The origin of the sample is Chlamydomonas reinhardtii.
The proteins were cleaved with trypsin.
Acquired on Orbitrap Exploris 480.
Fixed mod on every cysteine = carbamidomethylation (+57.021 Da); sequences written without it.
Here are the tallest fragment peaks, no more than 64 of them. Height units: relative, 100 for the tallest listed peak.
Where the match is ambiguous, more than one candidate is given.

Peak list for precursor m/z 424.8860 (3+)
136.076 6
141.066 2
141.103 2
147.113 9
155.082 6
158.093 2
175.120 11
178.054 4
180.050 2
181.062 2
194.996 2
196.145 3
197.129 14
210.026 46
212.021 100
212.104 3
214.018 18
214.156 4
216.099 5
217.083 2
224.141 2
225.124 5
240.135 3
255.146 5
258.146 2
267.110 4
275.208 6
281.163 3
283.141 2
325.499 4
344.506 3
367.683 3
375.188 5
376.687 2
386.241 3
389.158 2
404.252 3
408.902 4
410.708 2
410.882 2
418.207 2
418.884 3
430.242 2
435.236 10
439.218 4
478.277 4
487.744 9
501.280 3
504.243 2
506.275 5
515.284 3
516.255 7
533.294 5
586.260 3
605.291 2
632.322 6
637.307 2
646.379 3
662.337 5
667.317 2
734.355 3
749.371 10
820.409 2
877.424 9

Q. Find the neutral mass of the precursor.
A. Neutral mass = 3 × (m/z − 1.00728) = 1271.636 Da.

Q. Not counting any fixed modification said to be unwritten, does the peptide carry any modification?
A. No, none to report.

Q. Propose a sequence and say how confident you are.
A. QLGPGASEEEKK, probability 99%

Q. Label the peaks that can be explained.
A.
y1: 147.113
y2: 275.208
y3: 404.252
y4: 533.294
y5: 662.337
y6: 749.371
y6++: 375.188
y7: 820.409
y7++: 410.708
y8: 877.424
y8++: 439.218
y9++: 487.744
y9+++: 325.499
y10++: 516.255
y10+++: 344.506
y3-H2O: 386.241
y4-H2O: 515.284
y4-H2O++: 258.146
b2-H2O: 224.141
b2-NH3: 225.124
b3-H2O: 281.163
b5-H2O: 435.236
b6-H2O: 506.275
a2: 214.156
precursor-H2O+++: 418.884
internal GPG: 212.104
internal GAS: 216.099
internal GPGA: 283.141